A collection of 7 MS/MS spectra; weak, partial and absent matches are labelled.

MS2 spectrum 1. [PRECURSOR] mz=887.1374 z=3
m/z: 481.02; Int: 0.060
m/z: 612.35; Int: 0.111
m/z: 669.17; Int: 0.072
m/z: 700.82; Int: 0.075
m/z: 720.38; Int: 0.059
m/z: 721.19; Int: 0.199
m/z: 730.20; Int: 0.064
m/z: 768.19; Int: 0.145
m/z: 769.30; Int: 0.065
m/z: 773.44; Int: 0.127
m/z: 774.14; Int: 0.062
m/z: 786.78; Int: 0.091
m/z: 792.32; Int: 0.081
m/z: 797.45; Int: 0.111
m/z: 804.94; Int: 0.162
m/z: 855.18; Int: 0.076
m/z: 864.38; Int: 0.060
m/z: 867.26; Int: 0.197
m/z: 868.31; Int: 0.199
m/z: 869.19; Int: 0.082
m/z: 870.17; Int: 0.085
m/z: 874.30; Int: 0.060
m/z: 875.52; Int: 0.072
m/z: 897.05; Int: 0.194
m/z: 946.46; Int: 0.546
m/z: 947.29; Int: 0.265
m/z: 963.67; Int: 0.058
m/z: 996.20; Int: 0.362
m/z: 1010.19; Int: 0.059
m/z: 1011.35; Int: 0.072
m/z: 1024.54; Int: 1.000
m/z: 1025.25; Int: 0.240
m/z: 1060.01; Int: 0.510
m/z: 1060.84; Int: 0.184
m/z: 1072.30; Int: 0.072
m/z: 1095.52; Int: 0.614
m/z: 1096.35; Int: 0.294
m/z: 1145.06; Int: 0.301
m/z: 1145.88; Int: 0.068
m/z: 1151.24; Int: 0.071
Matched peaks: 1024.54 -> y19++, 1095.52 -> y21++, 946.46 -> y17++, 1060.01 -> y20++, 996.20 -> y18++, 1145.06 -> y22++, 868.31 -> y8-H2O, 867.26 -> b10, 897.05 -> y16++, 804.94 -> y14++, 768.19 -> b9, 612.35 -> b7, 869.19 -> y8-H2O isotope, 1072.30 -> y10, 669.17 -> b8
Shortlist:
1) ISGLVAAGVVPSPFEYADVVTTTTHK: 0.90
Molecular formula: C121H191N29O38
Theoretical neutral mass: 2658.3905 Da
Bond coverage: 9 of 25
Neutral mass: 2658.390 Da

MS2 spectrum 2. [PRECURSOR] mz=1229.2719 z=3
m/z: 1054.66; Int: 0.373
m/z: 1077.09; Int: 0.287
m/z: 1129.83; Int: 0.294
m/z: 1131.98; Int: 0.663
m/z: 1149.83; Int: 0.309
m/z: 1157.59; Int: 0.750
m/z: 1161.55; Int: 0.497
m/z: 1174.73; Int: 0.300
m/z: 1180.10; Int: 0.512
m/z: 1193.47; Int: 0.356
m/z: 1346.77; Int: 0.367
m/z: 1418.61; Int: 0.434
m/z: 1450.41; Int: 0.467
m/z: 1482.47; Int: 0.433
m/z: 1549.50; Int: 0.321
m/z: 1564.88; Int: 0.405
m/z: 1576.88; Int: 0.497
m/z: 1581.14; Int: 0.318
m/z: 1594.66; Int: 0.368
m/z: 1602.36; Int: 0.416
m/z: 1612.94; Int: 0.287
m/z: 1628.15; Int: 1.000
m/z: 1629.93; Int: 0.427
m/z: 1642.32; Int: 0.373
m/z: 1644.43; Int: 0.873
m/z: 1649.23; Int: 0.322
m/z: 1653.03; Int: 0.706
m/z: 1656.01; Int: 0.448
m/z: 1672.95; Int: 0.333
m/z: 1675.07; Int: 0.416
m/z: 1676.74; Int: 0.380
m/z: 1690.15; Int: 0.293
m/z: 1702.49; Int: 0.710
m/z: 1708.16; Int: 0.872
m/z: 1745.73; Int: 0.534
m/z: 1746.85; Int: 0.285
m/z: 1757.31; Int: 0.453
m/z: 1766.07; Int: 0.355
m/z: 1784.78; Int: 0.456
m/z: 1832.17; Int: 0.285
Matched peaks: no assignments
Shortlist: unknown
Neutral mass: 3684.794 Da

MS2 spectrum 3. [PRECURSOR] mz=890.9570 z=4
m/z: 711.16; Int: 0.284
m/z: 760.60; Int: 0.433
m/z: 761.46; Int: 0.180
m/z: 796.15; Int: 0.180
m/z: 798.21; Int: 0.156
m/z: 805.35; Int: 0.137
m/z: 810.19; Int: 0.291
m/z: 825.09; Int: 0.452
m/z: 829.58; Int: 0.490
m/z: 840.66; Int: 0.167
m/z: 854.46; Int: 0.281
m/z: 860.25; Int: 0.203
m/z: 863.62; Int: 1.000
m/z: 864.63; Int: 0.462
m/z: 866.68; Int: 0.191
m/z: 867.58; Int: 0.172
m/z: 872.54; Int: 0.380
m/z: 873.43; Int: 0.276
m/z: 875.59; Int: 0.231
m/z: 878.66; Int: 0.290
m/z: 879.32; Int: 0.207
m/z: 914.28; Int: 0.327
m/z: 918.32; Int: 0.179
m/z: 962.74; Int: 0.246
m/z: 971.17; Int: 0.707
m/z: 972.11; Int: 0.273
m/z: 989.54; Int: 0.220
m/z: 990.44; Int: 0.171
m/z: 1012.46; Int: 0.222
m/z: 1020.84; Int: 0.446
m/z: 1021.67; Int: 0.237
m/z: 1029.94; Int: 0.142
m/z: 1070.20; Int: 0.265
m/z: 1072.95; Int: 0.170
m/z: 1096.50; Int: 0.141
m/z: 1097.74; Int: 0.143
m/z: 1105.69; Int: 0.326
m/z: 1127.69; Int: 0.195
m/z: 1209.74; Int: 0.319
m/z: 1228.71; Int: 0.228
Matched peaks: 863.62 -> y17++, 971.17 -> y19++, 1020.84 -> y20++, 760.60 -> b13++, 914.28 -> y18++, 810.19 -> b14++, 711.16 -> b12++, 1070.20 -> y21++, 1127.69 -> y22++
Shortlist:
1) MNPHISVLHLYDVVNTPGVTADLSHTDTSAVVR at M+2: 0.85
Molecular formula: C155H248N44O50S
Theoretical neutral mass: 3557.7937 Da
Bond coverage: 6 of 32
Neutral mass: 3559.799 Da (M+2 peak)

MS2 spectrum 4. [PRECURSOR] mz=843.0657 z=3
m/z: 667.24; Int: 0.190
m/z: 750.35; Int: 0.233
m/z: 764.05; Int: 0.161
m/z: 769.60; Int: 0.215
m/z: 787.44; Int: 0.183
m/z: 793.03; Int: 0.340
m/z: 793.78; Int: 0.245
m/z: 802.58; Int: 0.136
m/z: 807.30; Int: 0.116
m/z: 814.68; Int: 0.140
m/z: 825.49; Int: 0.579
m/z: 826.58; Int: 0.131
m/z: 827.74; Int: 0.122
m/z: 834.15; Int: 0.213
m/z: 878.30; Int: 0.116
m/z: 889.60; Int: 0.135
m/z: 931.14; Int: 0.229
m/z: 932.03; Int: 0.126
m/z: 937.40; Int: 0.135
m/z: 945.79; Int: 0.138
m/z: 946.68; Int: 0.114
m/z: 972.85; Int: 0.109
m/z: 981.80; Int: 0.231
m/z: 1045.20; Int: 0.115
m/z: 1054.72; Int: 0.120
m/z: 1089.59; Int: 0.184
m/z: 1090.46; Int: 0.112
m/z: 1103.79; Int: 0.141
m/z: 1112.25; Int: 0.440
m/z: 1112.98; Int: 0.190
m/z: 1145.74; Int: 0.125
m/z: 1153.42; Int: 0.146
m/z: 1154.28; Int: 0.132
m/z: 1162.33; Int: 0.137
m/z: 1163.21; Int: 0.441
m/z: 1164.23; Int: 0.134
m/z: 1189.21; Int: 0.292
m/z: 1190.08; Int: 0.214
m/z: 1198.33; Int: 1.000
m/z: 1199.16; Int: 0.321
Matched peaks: 1198.33 -> b23++, 825.49 -> y15++, 1112.25 -> b21++, 793.03 -> b15++, 1189.21 -> b23-H2O++, 750.35 -> b7, 981.80 -> b18++, 931.14 -> b17++, 667.24 -> y7, 1089.59 -> y21++, 889.60 -> y17++, 807.30 -> b8, 878.30 -> b9
Shortlist:
1) ADYASELGAPIIMHDYLTGGFTAN: 0.90
Molecular formula: C113H167N27O37S
Theoretical neutral mass: 2526.1737 Da
Bond coverage: 9 of 23
Neutral mass: 2526.175 Da

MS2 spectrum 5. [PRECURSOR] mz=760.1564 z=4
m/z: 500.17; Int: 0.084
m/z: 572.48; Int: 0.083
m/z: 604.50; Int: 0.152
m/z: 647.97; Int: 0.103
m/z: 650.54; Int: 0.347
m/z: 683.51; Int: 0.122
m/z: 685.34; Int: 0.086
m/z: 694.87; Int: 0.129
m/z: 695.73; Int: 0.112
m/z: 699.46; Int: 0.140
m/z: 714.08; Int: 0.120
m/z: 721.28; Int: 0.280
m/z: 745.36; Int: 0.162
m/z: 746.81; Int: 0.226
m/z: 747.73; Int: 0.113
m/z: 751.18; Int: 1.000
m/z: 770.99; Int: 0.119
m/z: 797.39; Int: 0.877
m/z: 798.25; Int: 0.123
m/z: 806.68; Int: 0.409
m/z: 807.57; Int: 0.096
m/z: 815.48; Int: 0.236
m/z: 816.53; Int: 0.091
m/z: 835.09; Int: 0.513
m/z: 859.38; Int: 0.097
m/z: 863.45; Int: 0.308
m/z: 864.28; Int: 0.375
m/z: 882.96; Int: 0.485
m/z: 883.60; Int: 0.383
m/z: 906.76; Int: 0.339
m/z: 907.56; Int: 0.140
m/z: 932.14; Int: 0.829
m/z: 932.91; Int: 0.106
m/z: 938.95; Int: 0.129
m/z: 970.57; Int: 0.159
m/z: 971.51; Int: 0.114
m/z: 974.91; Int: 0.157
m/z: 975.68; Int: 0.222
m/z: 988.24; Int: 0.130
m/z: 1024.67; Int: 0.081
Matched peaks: 932.14 -> y26+++, 882.96 -> b17++ or y25+++, 806.68 -> y15++, 650.54 -> y18+++, 906.76 -> y17++, 863.45 -> y16++, 721.28 -> y20+++, 815.48 -> y7, 745.36 -> b7-H2O, 974.91 -> y18++, 988.24 -> b19-H2O++, 770.99 -> y14++, 859.38 -> b8-NH3, 816.53 -> y7 isotope, 572.48 -> y10++, 1024.67 -> y19++
Shortlist:
1) QDFGSIDILVHSLANGPEVTKPLLETSR at M+1: 0.98
Molecular formula: C134H218N36O44
Theoretical neutral mass: 3035.5928 Da
Bond coverage: 10 of 27
Neutral mass: 3036.596 Da (M+1 peak)

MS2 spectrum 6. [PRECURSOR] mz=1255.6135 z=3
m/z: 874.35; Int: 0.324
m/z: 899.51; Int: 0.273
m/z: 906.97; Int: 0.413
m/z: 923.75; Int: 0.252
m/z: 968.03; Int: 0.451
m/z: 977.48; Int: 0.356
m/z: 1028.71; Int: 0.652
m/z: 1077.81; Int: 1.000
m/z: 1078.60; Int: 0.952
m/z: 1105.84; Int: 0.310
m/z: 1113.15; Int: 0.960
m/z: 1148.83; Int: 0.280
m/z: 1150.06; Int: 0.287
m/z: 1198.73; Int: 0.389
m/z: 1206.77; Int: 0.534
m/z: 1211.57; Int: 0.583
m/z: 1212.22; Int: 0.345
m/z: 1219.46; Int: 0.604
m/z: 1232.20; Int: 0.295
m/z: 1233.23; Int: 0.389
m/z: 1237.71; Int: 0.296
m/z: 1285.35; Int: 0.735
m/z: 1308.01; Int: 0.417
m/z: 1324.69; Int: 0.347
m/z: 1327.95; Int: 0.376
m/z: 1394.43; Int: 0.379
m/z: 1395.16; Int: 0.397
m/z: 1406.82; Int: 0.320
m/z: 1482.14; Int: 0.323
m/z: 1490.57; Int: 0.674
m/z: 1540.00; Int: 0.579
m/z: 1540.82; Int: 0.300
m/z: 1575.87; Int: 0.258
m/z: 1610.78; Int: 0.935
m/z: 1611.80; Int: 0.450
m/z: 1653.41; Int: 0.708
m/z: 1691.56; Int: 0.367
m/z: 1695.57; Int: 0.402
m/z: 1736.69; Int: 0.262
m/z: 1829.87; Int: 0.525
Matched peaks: 1077.81 -> y19++, 1113.15 -> y20++, 1610.78 -> b16, 1028.71 -> y9, 1219.46 -> b23++, 1829.87 -> y16, 968.03 -> b19++, 1611.80 -> b16 isotope, 1198.73 -> y11, 1394.43 -> y26++, 1327.95 -> y12, 977.48 -> b9, 899.51 -> y8, 1736.69 -> y33++ or b33-NH3++
Shortlist:
1) KYGQDATNVGDEGGFAPNIQENMEGLELLNVAIEK at M+1: 0.85
Molecular formula: C162H255N43O58S
Theoretical neutral mass: 3762.8047 Da
Bond coverage: 8 of 34
Neutral mass: 3763.819 Da (M+1 peak)

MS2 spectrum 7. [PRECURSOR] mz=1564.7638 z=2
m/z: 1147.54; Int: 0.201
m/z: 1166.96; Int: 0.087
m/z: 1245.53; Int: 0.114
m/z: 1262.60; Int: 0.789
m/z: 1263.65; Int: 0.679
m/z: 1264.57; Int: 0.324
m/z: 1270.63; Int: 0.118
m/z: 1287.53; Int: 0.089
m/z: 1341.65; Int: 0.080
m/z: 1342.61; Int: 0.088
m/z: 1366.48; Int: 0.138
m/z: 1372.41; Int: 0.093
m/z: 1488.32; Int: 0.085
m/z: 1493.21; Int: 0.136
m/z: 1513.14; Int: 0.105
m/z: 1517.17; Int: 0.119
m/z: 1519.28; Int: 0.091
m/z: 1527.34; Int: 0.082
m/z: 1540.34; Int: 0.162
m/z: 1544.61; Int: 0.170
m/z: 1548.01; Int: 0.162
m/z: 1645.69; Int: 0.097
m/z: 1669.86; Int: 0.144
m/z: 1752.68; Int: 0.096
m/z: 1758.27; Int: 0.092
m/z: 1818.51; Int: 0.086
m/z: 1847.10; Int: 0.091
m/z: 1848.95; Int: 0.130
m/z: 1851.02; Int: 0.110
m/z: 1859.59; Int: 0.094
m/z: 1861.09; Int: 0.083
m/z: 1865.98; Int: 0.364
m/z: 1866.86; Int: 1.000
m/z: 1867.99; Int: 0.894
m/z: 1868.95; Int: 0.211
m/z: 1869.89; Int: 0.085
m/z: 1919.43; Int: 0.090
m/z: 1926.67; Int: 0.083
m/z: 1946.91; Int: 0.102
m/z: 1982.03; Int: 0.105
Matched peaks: 1262.60 -> b12, 1263.65 -> b12 isotope, 1865.98 -> y17, 1147.54 -> b11, 1366.48 -> y25++, 1848.95 -> y17-NH3, 1245.53 -> b12-NH3, 1342.61 -> b13-NH3, 1341.65 -> b13-H2O
Shortlist:
1) GPIENLSDHLADPTVNNAWAYATQFTPGK at M+1: 0.55
Neutral mass: 3127.513 Da (M+1 peak)

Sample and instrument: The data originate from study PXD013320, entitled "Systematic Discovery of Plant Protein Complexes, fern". The origin of the sample is Ceratopteris richardii. Native protein complexes of fern (Ceratopteris richardii) frond extract were separated by size exclusion chromatography to profile co-fractionating proteins. Runs are consecutive fractions of a single separation, with no treatment comparison. Enzyme used for proteolysis: trypsin. Spectrometer: Orbitrap Fusion. Fragment m/z values are accurate only to about 0.5.